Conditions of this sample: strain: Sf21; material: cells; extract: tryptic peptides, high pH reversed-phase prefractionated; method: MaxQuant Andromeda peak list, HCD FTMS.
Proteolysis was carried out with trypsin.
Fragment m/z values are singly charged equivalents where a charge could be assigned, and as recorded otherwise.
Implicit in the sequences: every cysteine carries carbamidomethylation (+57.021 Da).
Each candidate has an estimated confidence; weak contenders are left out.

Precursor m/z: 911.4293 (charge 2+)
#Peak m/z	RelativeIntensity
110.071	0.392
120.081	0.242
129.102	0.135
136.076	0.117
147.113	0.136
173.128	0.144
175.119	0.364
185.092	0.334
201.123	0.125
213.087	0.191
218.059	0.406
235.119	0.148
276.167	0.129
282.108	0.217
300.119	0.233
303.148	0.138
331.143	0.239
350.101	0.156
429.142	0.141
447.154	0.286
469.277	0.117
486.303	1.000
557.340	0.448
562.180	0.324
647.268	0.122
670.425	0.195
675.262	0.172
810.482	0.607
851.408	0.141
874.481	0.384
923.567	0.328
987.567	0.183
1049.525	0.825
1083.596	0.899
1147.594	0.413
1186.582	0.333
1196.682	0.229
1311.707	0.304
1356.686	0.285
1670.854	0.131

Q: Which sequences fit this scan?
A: {"DPSM[Oxidation]DICLGM[Oxidation]IAPLTR": "99%"}

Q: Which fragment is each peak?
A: 175.119 is y1 | 185.092 is a2 | 213.087 is b2 | 276.167 is y2 | 282.108 is b3-H2O | 300.119 is b3 | 331.143 is int. CLG | 350.101 is int. SM[Oxidation]D | 429.142 is b4-H2O | 447.154 is b4 | 469.277 is y4-NH3 | 486.303 is y4 | 557.340 is y5 | 562.180 is b5 | 647.268 is a6 | 670.425 is y6 | 675.262 is b6 | 810.482 is y8-CH4SO | 874.481 is y8 | 923.567 is y9-CH4SO | 987.567 is y9 | 1083.596 is y10-CH4SO | 1147.594 is y10 | 1196.682 is y11-CH4SO | 1311.707 is y12-CH4SO

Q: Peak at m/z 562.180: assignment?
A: m/z: 562.180 | Ion: b5 | Description: the first 5 residues (DPSMD), charge 1+

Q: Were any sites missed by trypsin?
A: No missed sites.